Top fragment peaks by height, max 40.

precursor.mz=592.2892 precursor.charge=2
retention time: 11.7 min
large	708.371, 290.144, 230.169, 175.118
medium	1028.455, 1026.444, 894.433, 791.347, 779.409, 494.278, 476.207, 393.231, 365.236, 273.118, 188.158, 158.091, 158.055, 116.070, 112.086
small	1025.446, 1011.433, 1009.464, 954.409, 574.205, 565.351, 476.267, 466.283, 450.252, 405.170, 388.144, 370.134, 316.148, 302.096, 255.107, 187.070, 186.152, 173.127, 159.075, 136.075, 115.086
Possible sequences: {"(+229.16)-YTVDADDR": "very high"}
Modifications: a TMT 6/10/11-plex tag on the N-terminus | Calculated mass: 1182.5720 Da | Error: -6.9 ppm | Explained intensity: 85% | Backbone bonds with an ion: 6 of 7 | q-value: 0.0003 | Measured neutral mass: 1182.564 Da | Order not shown by the fragments: V3-D4
Matched peaks:
112.086 → imm. R-NH3
136.075 → imm. Y
158.091 → y1-NH3
159.075 → DA-CO internal
175.118 → y1
187.070 → DA internal
230.169 → intact tag
273.118 → y2-NH3
290.144 → y2
302.096 → DAD internal
316.148 → TVD internal
365.236 → a1
388.144 → y3-NH3
393.231 → b1
405.170 → y3
466.283 → a2
476.207 → y4
476.267 → b2-H2O
494.278 → b2
565.351 → a3
574.205 → y5-NH3
708.371 → b4
779.409 → b5
791.347 → y7
894.433 → b6
1009.464 → b7

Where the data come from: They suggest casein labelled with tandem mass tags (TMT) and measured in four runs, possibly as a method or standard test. Peptides were produced with trypsin as the protease. Dissociation method: HCD.